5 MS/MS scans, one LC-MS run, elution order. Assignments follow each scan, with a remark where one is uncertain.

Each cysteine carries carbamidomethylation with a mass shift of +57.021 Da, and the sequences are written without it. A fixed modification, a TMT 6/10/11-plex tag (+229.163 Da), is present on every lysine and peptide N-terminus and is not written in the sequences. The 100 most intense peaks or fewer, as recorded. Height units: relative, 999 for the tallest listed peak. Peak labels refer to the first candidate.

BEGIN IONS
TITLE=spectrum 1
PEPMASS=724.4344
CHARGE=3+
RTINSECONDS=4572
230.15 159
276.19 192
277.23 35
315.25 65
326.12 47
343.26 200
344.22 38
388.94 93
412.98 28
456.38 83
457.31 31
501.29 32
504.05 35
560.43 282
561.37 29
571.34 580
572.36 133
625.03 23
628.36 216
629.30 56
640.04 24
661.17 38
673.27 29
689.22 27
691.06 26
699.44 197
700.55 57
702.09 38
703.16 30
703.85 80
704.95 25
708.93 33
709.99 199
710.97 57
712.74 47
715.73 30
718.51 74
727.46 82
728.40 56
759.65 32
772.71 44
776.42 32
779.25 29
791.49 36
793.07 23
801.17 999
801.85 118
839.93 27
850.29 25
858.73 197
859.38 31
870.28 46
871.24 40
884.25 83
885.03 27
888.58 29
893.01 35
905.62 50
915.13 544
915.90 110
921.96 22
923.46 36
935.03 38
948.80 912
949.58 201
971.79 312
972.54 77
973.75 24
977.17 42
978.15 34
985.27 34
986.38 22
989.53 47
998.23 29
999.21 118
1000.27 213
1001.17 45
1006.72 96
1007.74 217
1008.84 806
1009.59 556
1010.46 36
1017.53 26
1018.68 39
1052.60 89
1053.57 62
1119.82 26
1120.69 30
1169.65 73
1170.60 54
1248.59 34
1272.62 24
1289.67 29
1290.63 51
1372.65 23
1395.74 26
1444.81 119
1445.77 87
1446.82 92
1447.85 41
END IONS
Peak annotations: y2 = 276.19, y4 = 776.42, y4++ = 388.94, y6 = 1006.72, y7++ = 560.43, y10 = 1444.81, y12++ = 801.17, y13++ = 858.73, y14++ = 915.13, b1 = 343.26, b2 = 456.38, b3 = 571.34, b4 = 628.36, b5 = 727.46, b8 = 1052.60, b11 = 1395.74, b13++ = 948.80, b14++ = 999.21, y6-NH3 = 989.53, a1 = 315.25, a5 = 699.44, b2 M+1 = 457.31, b3 M+1 = 572.36, b4 M+1 = 629.30, b8 M+1 = 1053.57, y10 M+1 = 1445.77
ID: IIDGVPVEITEKE(+14.02)TR
Conf.: favoured, 80%
Runners-up: IIDGVPVEITE(+14.02)KETR (outside chance, 10%)
Organism: Homo sapiens | Observed mass: 2170.281 Da

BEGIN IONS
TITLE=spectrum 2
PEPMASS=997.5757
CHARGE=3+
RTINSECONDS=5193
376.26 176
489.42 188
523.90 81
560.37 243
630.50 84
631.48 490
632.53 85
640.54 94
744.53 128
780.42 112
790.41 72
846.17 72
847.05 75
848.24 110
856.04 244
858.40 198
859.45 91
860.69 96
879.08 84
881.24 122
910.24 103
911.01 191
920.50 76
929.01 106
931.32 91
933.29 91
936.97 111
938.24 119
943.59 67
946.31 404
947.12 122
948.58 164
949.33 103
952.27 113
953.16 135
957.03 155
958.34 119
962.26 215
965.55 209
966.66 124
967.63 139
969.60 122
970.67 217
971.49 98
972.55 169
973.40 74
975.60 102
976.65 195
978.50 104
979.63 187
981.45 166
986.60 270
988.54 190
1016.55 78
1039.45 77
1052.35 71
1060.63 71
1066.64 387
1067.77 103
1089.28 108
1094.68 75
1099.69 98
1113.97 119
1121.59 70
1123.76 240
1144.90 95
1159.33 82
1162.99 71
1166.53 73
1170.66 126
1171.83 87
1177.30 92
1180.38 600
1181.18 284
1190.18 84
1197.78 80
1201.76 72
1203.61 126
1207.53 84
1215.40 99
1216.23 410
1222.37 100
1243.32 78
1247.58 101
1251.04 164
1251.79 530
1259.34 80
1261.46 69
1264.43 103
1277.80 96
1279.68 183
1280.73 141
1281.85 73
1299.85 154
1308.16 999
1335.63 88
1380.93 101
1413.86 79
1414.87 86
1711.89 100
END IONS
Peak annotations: y1 = 376.26, y3 = 560.37, y4 = 631.48, y5 = 744.53, y6 = 858.40, y7 = 986.60, y8 = 1099.69, y9 = 1170.66, y10 = 1299.85, y11 = 1413.86, y14++ = 856.04, y15++ = 920.50, b9 = 1279.68, b9++ = 640.54, b13++ = 846.17, b15++ = 946.31, b17++ = 1066.64, b18++ = 1123.76, b19++ = 1180.38, b22++ = 1308.16, y7-NH3 = 969.60, y14-H2O++ = 847.05, b15-H2O++ = 936.97, y2 or b6++ = 489.42, y4 M+1 = 632.53, y6 M+1 = 859.45, y9 M+1 = 1171.83, b9 M+1 = 1280.73, y11 M+1 = 1414.87
ID: QHLQIQSSQPSLNEAIQNLAAIK picked at isotope +1
Conf.: favoured, 70%
Runners-up: Q(+0.98)HLQIQSSQPSLNEAIQNLAAIK (outside chance, 15%)
Organism: Homo sapiens | Observed mass: 2989.705 Da (M+1 peak)

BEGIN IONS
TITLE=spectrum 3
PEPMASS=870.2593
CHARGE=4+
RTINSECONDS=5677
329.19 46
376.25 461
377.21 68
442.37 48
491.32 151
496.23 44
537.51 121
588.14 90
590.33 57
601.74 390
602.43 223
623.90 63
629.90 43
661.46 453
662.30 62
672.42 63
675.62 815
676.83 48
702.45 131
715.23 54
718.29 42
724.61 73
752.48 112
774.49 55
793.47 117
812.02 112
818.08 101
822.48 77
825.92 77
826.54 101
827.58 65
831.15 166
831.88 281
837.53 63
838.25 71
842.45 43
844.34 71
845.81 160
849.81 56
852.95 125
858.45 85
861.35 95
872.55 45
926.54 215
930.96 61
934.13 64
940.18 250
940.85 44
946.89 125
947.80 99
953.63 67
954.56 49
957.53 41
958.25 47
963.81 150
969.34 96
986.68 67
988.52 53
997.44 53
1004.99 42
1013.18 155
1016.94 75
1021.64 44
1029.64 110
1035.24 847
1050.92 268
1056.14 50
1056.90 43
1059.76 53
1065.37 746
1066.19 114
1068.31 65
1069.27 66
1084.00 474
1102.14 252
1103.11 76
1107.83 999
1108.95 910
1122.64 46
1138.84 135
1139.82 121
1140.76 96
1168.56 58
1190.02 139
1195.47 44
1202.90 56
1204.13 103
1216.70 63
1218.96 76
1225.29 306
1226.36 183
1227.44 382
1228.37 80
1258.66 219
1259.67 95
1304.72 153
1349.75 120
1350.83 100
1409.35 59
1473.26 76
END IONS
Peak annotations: y1 = 376.25, y2 = 491.32, y3 = 590.33, y4 = 661.46, y5 = 774.49, y7 = 986.68, y10++ = 793.47, y11++ = 858.45, y15++ = 1065.37, y16++ = 1138.84, y18+++ = 926.54, y20+++ = 1013.18, y21+++ = 1050.92, b1 = 329.19, b2 = 442.37, b4 = 702.45, b5 = 1059.76, b6 = 1202.90, b6++ = 601.74, b7 = 1349.75, b7++ = 675.62, b9++ = 752.48, b12++ = 946.89, b14++ = 1068.31, b15+++ = 831.88, b16++ = 1304.72, b18++ = 1409.35, b18+++ = 940.18, b21+++ = 1035.24, y1 M+1 = 377.21, y4 M+1 = 662.30, b7 M+1 = 1350.83
ID: VLMEKE(+14.02)FPGFLENQKDPLAVDK
Conf.: favoured, 65%
Runners-up: VLME(+14.02)KEFPGFLENQKDPLAVDK (outside chance, 25%)
Organism: Homo sapiens | Observed mass: 3477.008 Da

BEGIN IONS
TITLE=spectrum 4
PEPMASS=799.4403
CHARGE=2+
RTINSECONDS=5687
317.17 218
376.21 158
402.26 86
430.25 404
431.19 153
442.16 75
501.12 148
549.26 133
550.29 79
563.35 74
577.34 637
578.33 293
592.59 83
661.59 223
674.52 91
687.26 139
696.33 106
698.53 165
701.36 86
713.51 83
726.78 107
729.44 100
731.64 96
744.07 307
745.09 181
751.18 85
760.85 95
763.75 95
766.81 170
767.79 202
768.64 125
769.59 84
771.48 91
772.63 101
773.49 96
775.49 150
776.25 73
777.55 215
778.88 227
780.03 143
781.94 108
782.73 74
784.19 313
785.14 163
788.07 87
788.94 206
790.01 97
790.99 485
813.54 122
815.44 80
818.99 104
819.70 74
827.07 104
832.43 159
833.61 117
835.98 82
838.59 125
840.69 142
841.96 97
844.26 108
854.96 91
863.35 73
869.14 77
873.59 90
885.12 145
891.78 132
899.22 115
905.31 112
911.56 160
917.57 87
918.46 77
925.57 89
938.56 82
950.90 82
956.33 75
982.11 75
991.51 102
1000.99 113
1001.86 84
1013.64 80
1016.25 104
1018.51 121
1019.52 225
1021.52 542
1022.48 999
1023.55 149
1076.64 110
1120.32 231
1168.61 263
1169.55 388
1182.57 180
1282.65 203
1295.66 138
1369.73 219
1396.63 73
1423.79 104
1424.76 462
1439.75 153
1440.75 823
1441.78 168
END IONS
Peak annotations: y8 = 1021.52, y9 = 1168.61, b1 = 317.17, b2 = 430.25, b3 = 577.34, b4 = 674.52, b6 = 832.43, b7 = 1018.51, b10 = 1423.79, y4-NH3 = 563.35, b5-H2O = 713.51, a2 = 402.26, a3 = 549.26, b2 M+1 = 431.19, b3 M+1 = 578.33
ID: SLFPGTWYLER
Conf.: secure, 99%
Calculated monoisotopic mass: 1596.8503 Da | Organism: Homo sapiens | Observed mass: 1596.866 Da

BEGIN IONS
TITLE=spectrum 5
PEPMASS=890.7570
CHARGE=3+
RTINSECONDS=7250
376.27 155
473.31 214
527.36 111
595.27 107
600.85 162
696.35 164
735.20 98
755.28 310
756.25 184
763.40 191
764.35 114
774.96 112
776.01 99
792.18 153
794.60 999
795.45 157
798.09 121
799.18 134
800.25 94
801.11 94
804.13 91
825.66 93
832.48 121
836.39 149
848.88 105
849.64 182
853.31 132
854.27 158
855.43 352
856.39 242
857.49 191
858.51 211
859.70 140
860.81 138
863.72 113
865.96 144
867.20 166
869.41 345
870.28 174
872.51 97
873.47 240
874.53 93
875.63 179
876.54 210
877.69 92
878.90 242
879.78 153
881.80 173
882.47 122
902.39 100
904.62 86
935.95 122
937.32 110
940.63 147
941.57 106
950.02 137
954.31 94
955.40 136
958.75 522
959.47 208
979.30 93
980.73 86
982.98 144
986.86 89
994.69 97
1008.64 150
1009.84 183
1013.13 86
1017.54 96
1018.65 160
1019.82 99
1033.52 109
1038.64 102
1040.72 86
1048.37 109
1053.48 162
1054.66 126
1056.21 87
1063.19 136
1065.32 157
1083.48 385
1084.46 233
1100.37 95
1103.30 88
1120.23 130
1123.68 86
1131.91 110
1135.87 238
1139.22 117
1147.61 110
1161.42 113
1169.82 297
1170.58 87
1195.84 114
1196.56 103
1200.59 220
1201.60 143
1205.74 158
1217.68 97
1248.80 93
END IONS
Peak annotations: y5 = 595.27, y6 = 755.28, y7 = 854.27, y9 = 1083.48, y10 = 1196.56, y14++ = 865.96, y19++ = 1147.61, b4 = 696.35, b8 = 1200.59, b11++ = 794.60, b14++ = 958.75, b15++ = 1038.64, b19++ = 1248.80, b7 or y17++ = 1053.48, y6 M+1 = 756.25, y9 M+1 = 1084.46, b8 M+1 = 1201.60
ID: FSTMPFLFCNINN(+0.98)VCN(+0.98)FASR
Conf.: uncertain, 55%
Runners-up: FSTMPFLFCNIN(+0.98)NVCN(+0.98)FASR (outside chance, 35%)
Organism: Homo sapiens | Observed mass: 2669.249 Da

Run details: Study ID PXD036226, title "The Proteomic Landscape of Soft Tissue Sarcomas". The sample under study is from Homo sapiens. Proteomic profiling of formalin-fixed paraffin-embedded tumour specimens from 321 soft tissue sarcoma patients across 11 histological subtypes, to find molecular subgroups and prognostic signatures. Samples were multiplexed with TMT 11-plex alongside a pooled reference channel and fractionated, so each run holds a mix of patients. Recorded for this sample: material: formalin-fixed paraffin-embedded tumour tissue; clinical group: soft tissue sarcoma; mixed: 10 sarcoma patient samples plus pooled reference; fraction: high-pH fraction 04. Digestion protease: trypsin. The spectra come from Orbitrap Fusion Lumos, and fragmentation was by CID. Fragments were measured at unit resolution, so match them within 0.5 m/z.